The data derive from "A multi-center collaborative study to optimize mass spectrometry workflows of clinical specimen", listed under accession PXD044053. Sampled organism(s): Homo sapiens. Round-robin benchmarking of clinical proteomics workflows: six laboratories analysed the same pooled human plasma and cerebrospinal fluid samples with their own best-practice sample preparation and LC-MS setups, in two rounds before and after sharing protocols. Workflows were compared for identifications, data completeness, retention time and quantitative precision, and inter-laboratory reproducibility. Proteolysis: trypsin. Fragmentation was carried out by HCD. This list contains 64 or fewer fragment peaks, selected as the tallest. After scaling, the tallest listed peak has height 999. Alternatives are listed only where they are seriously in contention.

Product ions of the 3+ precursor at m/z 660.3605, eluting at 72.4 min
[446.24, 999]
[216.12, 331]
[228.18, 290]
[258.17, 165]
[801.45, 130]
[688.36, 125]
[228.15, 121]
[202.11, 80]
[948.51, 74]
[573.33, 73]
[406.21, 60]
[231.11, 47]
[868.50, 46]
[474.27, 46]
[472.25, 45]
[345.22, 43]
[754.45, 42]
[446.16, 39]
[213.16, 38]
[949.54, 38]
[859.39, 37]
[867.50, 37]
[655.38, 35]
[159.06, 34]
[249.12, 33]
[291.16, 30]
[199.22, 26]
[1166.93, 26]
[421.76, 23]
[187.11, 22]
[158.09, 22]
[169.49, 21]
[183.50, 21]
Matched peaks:
m/z 345.22: y3
m/z 474.27: y4
m/z 573.33: y5
m/z 688.36: y6
m/z 801.45: y7
m/z 948.51: y8
m/z 655.38: b6
m/z 754.45: b7
m/z 868.50: b8
m/z 158.09: y1-NH3
Proposed peptide: K(cm)QIVAGVNYFLDVELGR
Probability: 75%
Other contenders: none
Observed mass: 1978.060 Da